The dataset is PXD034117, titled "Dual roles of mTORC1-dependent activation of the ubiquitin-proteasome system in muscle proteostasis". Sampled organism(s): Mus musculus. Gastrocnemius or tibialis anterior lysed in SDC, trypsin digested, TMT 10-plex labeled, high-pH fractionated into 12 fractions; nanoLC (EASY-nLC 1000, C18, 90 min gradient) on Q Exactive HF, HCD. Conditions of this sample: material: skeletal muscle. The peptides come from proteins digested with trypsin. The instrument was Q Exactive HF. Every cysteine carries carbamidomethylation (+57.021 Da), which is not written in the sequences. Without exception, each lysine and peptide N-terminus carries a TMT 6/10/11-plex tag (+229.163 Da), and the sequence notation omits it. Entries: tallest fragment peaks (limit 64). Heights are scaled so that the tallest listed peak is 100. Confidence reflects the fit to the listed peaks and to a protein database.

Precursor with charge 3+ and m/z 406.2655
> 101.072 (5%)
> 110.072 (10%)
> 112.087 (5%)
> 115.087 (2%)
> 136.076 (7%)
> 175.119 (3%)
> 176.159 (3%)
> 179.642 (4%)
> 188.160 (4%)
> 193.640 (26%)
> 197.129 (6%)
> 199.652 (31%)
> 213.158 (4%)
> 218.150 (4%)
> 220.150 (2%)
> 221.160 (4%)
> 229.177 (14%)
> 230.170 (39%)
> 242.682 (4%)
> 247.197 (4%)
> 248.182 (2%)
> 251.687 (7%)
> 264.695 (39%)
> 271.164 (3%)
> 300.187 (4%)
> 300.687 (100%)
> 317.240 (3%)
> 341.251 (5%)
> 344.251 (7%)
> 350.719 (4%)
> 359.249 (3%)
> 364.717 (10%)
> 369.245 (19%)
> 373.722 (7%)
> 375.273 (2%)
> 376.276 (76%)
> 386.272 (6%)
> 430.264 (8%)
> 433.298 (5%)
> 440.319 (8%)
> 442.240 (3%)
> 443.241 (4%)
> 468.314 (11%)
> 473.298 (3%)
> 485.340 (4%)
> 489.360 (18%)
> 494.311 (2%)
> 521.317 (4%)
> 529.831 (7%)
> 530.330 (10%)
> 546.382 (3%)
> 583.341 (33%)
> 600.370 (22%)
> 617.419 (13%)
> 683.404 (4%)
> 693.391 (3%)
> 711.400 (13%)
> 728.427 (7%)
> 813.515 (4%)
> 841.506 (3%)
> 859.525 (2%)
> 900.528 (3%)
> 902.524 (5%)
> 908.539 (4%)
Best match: LEQAGIK
Confidence: likely, 70%
Other candidates: another sequence or form, long shot, 30%
Measured neutral mass: 1215.775 Da
Fragment assignments: y1+ = 376.28 | cleaved tag = 230.17 | y2+ = 489.36 | y4+ = 617.42 | immonium Q = 101.07 | b6+ = 841.51 | y3+ = 546.38 | y1-NH3+ = 359.25